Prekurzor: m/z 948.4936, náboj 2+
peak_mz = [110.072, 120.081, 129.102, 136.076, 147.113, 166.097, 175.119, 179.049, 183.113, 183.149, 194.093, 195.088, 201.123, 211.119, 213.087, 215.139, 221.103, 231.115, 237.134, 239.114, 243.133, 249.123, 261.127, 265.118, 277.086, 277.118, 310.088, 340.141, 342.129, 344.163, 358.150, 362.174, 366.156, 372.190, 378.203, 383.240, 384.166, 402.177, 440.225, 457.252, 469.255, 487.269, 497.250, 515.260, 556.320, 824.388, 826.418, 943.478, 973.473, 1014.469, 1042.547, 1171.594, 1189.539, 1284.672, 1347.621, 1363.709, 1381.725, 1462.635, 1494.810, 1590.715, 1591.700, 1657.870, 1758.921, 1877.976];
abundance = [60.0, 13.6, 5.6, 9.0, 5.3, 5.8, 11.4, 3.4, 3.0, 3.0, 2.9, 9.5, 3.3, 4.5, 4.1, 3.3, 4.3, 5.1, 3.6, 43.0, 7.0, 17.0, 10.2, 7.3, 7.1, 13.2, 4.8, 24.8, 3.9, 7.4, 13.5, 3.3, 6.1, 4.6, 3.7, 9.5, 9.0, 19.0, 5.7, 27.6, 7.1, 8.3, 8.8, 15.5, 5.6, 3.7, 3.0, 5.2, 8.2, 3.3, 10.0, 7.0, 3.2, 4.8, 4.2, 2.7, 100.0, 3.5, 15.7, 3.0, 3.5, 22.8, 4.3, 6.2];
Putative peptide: HTYLPLEVC(cam)NIVPGQR
Reliability: 99%
Alternative assignments: none in contention
Chemical formula: C84H134N24O24S | Calculated monoisotopic mass: 1894.9724 Da | Precursor mass error: +0.2 ppm | Intensity explained: 64% | Bond coverage: 11 of 15 | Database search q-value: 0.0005 | Order not fixed by the main ion series: C9-I11, P13-Q15
Labelled peaks: 1381.725 [y12], 110.072 [imm. H], 239.114 [b2], 457.252 [y4], 1657.870 [y14], 402.177 [b3], 1494.810 [y13], 515.260 [b4], 175.119 [y1], 1042.547 [y9], 136.076 [imm. Y], 384.166 [b3-H2O], 497.250 [b4-H2O], 487.269 [a4], 265.118 [internal TY], 1171.594 [y10], 243.133 [internal LE], 440.225 [y4-NH3], 556.320 [y5], 943.478 [y8], 1284.672 [y11], 211.119 [a2], 1758.921 [y15], 221.103 [b2-H2O], 378.203 [internal TYL], 215.139 [internal LE-CO], 1363.709 [y12-H2O]

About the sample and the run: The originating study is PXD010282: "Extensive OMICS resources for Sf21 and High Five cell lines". The study's record names Spodoptera frugiperda and Trichoplusia ni. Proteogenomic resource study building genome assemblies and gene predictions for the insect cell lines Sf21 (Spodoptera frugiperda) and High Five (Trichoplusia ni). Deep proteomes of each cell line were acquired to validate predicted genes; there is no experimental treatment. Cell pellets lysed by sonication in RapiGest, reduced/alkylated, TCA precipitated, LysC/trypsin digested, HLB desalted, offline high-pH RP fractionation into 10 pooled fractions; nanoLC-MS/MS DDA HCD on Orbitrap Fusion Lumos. Experimental condition: strain: Sf21; material: cells; extract: tryptic peptides, high pH reversed-phase prefractionated; method: MaxQuant Andromeda peak list, HCD FTMS. For digestion, trypsin was used. The software merged each recognised isotope cluster into one peak at charge 1.